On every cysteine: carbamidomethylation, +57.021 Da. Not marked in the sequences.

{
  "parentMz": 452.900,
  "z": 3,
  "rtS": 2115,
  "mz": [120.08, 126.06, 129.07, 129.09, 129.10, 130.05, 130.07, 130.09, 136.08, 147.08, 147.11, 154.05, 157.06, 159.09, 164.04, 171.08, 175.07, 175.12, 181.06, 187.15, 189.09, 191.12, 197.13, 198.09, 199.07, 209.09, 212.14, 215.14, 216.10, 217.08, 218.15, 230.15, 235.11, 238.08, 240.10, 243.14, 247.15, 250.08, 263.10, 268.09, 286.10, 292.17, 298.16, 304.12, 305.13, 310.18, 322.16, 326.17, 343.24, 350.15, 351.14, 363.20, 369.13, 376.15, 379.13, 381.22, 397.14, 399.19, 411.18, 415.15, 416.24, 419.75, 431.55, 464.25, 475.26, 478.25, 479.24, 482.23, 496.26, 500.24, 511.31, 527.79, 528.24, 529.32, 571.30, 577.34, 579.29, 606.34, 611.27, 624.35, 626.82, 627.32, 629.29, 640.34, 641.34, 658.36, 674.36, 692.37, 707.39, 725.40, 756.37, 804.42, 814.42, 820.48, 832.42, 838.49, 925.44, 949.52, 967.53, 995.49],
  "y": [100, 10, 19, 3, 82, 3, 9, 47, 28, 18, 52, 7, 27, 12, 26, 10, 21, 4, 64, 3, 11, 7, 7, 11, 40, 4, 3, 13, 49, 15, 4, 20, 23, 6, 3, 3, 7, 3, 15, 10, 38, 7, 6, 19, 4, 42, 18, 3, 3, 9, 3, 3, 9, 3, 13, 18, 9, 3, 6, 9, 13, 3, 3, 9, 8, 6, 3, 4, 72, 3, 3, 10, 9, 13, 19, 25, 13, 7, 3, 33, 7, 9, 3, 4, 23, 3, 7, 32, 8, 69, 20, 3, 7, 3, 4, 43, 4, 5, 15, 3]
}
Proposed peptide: SQSSELTKWYK [very high]
Modified residues: none | Chemical formula: C61H93N15O20 | Calculated mass: 1355.6721 Da | Bonds covered: 9 of 10 | Species: Homo sapiens | Stretches of unproven order: S1-Q2
Assignments: y1 at 147.11; y2 at 310.18; y3 at 496.26; y4 at 624.35; y5 at 725.40; y5^2 at 363.20; y6 at 838.49; y6^2 at 419.75; y7 at 967.53; y8^2 at 527.79; y9^2 at 571.30; b2 at 216.10; y1-H2O at 129.10; y1-NH3 at 130.09; y2-H2O at 292.17; y2-NH3^2 at 147.08; y3-H2O at 478.25; y3-NH3 at 479.24; y4-H2O at 606.34; y5-H2O at 707.39; y6-H2O at 820.48; y7-H2O at 949.52; y7-H2O^2 at 475.26; y10-NH3^2 at 626.82; b2-H2O at 198.09; b2-NH3 at 199.07; b3-NH3 at 286.10; internal-SS-H2O at 157.06; internal-SS at 175.07; internal-LT-CO at 187.15; internal-LT-H2O at 197.13; internal-TK-H2O at 212.14; internal-LT at 215.14; internal-TK at 230.15; internal-EL at 243.14; internal-SSE at 304.12; internal-WY-CO at 322.16; internal-LTK at 343.24; internal-WY at 350.15; internal-TKW at 416.24; internal-LTKW at 529.32; internal-TKWY at 579.29; Y immonium at 136.08; W immonium at 159.09; y10-NH3^2 isotope at 627.32

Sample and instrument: The origin of the sample is Homo sapiens. The sample was digested using trypsin. For these spectra the fragmentation method was HCD.